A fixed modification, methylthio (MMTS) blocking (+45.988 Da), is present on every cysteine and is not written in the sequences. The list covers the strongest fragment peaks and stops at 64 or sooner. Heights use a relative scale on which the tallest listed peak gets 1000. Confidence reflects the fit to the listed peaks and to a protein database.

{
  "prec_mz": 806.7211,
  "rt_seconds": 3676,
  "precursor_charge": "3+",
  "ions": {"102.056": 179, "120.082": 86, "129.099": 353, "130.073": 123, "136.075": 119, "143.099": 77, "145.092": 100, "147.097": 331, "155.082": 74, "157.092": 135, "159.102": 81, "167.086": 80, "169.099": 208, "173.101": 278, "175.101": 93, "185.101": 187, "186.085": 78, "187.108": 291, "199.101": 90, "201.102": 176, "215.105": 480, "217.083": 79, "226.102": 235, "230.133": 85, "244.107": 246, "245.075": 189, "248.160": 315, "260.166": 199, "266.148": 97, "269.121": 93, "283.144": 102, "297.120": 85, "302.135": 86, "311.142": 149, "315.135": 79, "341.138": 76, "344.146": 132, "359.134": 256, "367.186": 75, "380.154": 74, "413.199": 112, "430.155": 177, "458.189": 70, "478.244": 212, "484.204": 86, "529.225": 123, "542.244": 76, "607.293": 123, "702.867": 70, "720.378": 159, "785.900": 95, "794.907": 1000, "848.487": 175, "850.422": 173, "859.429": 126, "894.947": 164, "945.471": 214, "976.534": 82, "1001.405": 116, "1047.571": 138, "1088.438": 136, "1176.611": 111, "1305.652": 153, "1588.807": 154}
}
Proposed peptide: VDENATAEPSVEEAQKLETETK (almost certain, 99%)
PTMs: none
Chemical formula: C100H164N26O43
Monoisotopic mass: 2417.1446 Da
Error: -1.3 ppm
Backbone bonds with an ion: 15 of 21
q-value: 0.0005
Measured neutral mass: 2417.141 Da
What each peak is:
ion	m/z
y14^2	794.907
b2	215.105
y2	248.160
a2	187.108
y17^2	945.471
internal-DE	245.075
imm(E)	102.056
internal-DENA	430.155
y15-H2O^2	850.422
y16^2	894.947
y6	720.378
y14	1588.807
y11	1305.652
y9	1047.571
b3	344.146
y15^2	859.429
b5	529.225
y5	607.293
y10	1176.611
y14-H2O^2	785.900
internal-TAE	302.135
y8	976.534
internal-DE-CO	217.083
internal-PSVEE	542.244
b4	458.189
y12^2	702.867

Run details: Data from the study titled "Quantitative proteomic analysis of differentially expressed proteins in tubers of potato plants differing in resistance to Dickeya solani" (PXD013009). Biological source: Solanum tuberosum. The study compares tuber proteomes of potato cultivars and diploid Solanum hybrid clones that are highly resistant or susceptible to the soft-rot bacterium Dickeya solani. Tubers were wounded and inoculated with bacteria, mock-inoculated with water, or left intact, and sampled 8 hours later for label-free proteomics. Sample conditions: material: tuber tissue. Digestion was done with trypsin. Note that the instrument was Q Exactive.